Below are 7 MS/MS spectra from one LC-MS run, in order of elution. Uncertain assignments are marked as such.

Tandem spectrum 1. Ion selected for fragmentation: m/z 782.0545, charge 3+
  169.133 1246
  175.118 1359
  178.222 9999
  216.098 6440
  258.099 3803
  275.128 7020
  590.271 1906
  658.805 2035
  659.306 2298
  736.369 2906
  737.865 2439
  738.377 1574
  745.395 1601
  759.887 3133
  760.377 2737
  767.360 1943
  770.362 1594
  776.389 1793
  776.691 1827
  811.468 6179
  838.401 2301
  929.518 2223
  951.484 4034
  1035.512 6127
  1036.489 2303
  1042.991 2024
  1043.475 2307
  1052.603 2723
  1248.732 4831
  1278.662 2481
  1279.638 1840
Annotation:
y8	767.360
y9 +A	838.401
y10 +L	951.484
y13 +NNV	1278.662
y20++	1035.512
y21+++ +H	736.369
b2 +HH	275.128
b20++	1042.991
y15-NH3++	737.865
precursor-NH3+++	776.389
Likeliest peptide: HHNTYVTNVNNVLAGENGGALK + a sodium ion in place of a proton (+21.982 Da) (site open)
Estimated confidence: 40%

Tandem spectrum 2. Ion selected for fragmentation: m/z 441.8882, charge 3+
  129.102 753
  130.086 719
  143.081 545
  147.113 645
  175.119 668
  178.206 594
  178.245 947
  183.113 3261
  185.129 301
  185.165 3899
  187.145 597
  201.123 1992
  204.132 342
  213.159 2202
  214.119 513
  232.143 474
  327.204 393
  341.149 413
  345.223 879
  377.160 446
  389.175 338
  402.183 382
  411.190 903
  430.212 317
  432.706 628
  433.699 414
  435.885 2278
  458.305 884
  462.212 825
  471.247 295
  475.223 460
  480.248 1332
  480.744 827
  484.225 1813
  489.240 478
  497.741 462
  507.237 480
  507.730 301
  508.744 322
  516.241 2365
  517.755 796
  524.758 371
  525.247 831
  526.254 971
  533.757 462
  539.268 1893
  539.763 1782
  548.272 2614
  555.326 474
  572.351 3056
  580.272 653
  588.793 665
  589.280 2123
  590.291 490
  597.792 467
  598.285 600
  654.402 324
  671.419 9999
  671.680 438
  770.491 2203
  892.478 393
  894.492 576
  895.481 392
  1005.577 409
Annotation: none made
Likeliest peptide: no confident match

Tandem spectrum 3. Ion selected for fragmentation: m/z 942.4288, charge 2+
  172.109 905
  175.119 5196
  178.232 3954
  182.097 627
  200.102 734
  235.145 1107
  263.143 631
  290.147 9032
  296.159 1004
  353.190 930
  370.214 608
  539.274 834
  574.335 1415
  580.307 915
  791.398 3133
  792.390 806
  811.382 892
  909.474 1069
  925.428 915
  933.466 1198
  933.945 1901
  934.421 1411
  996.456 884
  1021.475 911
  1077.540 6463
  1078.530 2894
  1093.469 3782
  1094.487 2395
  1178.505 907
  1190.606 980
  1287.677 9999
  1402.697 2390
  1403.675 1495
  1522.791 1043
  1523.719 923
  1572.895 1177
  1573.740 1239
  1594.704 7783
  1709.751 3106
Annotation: none made
Likeliest peptide: no confident match

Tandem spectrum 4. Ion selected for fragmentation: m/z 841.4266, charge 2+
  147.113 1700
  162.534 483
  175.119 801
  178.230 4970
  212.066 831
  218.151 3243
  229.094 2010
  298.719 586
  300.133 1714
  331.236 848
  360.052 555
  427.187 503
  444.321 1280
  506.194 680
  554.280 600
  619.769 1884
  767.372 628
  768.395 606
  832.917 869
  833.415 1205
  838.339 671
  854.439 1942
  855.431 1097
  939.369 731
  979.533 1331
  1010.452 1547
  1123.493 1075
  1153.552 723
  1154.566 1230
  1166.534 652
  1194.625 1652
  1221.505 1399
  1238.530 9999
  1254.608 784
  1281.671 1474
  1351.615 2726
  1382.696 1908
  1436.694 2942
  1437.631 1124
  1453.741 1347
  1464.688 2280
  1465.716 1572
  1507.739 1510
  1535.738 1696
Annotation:
y1 +K	147.113
y2 +A	218.151
y3 +L	331.236
y4 +I	444.321
y9	979.533
y11 +SQ	1194.625
y12 +S	1281.671
y13 +T	1382.696
y14 +A	1453.741
b2 +NN	229.094
b3 +A	300.133
b11	1123.493
b12 +D	1238.530
b13 +I	1351.615
b14 +L	1464.688
b15 +A	1535.738
b2-NH3	212.066
b12-NH3	1221.505
a14	1436.694
a15	1507.739
precursor-NH3++	832.917
precursor-NH3++ M+1	833.415
Likeliest peptide: NNATSSQGVLEDILAK and a sodium ion in place of a proton (+21.982 Da), position not fixed by the fragments
Estimated confidence: 90%

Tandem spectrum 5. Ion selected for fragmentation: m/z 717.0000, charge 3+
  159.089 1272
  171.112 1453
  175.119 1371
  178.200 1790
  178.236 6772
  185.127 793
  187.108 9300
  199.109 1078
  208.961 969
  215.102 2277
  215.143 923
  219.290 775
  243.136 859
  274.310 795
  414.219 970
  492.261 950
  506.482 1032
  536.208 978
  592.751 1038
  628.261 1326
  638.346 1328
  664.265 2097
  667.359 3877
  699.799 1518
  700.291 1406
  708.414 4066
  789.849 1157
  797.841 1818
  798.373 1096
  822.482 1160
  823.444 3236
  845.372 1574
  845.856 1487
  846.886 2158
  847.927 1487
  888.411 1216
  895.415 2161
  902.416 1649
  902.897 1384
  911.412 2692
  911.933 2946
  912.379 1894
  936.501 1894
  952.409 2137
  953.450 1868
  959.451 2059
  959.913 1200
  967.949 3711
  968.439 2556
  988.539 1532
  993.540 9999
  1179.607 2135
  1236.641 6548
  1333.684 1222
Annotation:
y5	638.346
y7 +AI	822.482
y15++	846.886
y16++ +E	911.412
y17++ +L	967.949
b2 +DV	215.102
y16-H2O++	902.416
y16-NH3++	902.897
y17-NH3++	959.451
a2	187.108
Likeliest peptide: DVLEANSMNSIDAITYQVK plus a calcium ion in place of two protons (+37.947 Da), site not determined
Estimated confidence: 40%

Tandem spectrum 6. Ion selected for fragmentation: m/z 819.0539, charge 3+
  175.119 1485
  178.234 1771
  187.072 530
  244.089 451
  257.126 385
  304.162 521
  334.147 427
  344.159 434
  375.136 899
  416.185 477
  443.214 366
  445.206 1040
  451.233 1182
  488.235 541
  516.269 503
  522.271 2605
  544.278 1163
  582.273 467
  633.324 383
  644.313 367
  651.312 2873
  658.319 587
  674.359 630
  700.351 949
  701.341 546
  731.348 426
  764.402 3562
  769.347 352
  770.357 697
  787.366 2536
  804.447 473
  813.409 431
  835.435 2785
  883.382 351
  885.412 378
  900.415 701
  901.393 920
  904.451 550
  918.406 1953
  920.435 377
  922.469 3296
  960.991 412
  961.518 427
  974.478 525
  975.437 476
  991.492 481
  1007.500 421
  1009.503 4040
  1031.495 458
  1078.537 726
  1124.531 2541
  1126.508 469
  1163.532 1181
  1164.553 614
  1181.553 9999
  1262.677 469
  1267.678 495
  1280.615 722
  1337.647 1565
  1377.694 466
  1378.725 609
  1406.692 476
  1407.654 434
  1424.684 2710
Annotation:
y1 +R	175.119
y2 +E	304.162
y3 +F	451.233
y4 +A	522.271
y5 +E	651.312
y6 +L	764.402
y7 +A	835.435
y8 +S	922.469
y9 +S	1009.503
y10 +D	1124.531
y11 +G	1181.553
y12 +V	1280.615
y13 +G	1337.647
y14 +S	1424.684
b4	445.206
b5 +V	544.278
b6 +N	658.319
b7 +Q[Deamidated]	787.366
b8 +M	918.406
b9 +I	1031.495
y8-H2O	904.451
y9-H2O	991.492
y11-H2O	1163.532
y11-H2O++	582.273
y14-NH3	1407.654
b7-H2O	769.347
b8-NH3	901.393
internal QQ	257.126
internal SQQ	344.159
internal NQ[Deamidated]M	375.136
Likeliest peptide: TSQQVNQ[Deamidated]MISGVGDSSALEAFER
Estimated confidence: 65%
Other candidates: TSQQVN[Deamidated]QMISGVGDSSALEAFER (25%)

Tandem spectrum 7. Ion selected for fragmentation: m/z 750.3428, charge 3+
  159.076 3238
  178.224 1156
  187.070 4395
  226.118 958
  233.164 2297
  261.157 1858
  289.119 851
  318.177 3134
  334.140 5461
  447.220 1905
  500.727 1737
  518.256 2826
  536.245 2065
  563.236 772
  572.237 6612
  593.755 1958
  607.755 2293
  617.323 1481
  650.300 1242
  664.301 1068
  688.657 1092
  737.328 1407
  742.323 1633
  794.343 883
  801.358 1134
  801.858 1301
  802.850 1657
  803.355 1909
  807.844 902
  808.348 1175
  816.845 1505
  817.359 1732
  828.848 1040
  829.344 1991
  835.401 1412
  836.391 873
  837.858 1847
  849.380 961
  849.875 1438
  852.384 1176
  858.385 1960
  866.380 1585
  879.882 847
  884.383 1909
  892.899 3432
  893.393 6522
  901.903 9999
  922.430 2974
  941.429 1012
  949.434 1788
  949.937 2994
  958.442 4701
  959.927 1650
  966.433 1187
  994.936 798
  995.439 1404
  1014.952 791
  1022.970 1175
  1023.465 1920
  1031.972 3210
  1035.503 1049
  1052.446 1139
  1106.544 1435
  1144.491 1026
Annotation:
y2 +NK	261.157
y3 +G	318.177
y5 +AE	518.256
y6 +V	617.323
y8 +SM	835.401
y9 +S	922.430
y10 +L	1035.503
y11 +A	1106.544
y15++	801.358
y16++ +N	858.385
y17++ +S	901.903
y18++ +L	958.442
y19++ +F	1031.972
b2 +GE	187.070
b3 +F	334.140
b4 +L	447.220
y14-NH3++	742.323
y16-H2O++	849.380
y16-NH3++	849.875
y17-H2O++	892.899
y17-NH3++	893.393
y18-H2O++	949.434
y18-NH3++	949.937
y19-H2O++	1022.970
y19-NH3++	1023.465
a2	159.076
y15++ M+1	801.858
Likeliest peptide: GEFLSNTQLDALSSMVAEGNK + a calcium ion in place of two protons (+37.947 Da) (site open)
Estimated confidence: 90%

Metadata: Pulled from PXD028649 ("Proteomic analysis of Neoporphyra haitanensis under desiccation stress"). Sample from Pyropia haitanensis. Experimental condition: material: thalli; treatment: hydrated (control). The digest was prepared with trypsin. MS2 spectra: HCD, acquired on Orbitrap Fusion Lumos.